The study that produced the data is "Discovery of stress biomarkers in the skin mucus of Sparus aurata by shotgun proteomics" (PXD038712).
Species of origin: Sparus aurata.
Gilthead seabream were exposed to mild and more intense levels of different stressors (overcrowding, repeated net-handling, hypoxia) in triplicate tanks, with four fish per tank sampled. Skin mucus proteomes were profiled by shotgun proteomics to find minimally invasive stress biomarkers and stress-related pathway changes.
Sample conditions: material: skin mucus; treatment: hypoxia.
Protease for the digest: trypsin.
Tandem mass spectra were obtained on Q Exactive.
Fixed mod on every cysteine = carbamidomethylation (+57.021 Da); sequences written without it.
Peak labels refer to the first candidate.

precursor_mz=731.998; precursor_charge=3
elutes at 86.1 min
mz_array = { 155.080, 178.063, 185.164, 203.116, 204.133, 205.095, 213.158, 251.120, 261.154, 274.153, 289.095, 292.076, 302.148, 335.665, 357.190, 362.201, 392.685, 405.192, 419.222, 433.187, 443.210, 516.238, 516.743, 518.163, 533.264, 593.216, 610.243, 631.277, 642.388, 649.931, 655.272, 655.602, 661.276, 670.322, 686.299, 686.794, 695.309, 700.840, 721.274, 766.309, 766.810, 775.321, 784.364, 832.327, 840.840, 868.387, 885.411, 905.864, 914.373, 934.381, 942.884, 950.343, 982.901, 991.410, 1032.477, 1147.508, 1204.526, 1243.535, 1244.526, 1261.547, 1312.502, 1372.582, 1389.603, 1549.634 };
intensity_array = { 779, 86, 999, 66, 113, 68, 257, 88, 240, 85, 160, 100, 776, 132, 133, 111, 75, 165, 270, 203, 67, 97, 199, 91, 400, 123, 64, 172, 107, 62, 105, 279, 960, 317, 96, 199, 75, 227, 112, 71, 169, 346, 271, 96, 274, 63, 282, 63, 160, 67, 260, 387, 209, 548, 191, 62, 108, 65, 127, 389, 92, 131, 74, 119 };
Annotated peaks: y2 +GK (204.13) | y3 +G (261.15) | y4 +T (362.20) | y5 +G (419.22) | y6 +N (533.26) | y7 +H (670.32) | y7²⁺ (335.67) | y8 +N (784.36) | y8²⁺ (392.69) | y9 +T (885.41) | y9²⁺ (443.21) | y10 +F (1032.48) | y10²⁺ (516.74) | y11 +D (1147.51) | y12 +G (1204.53) | y13 +G (1261.55) | y13²⁺ (631.28) | y14 +Q (1389.60) | y14²⁺ (695.31) | y15 +C (1549.63) | y15²⁺ (775.32) | y16²⁺ +M (840.84) | y17²⁺ +F (914.37) | y18²⁺ +G (942.88) | y19²⁺ +P (991.41) | y19³⁺ (661.28) | b2 +VI (213.16) | y6-NH3 (516.24) | y9-NH3 (868.39) | y13-H2O (1243.54) | y13-NH3 (1244.53) | y14-NH3 (1372.58) | y14-H2O²⁺ (686.30) | y14-NH3²⁺ (686.79) | y15-H2O²⁺ (766.31) | y15-NH3²⁺ (766.81) | y16-NH3²⁺ (832.33) | y17-NH3²⁺ (905.86) | y19-NH3²⁺ (982.90) | a2 (185.16) | internal PG (155.08) | internal GF (205.10) | internal CQ (289.10) | internal MC (292.08) | internal PGF (302.15) | internal PGFM (433.19) | internal PGFMC (593.22) | internal PGFMCQ (721.27)
Rank 1: VIPGFMCQGGDFTNHNGTGGK, 99%
Modifications: only the fixed ones | Formula: C93H140N28O30S2 | Monoisotopic mass: 2192.9732 Da | Bond coverage: 18 of 20 | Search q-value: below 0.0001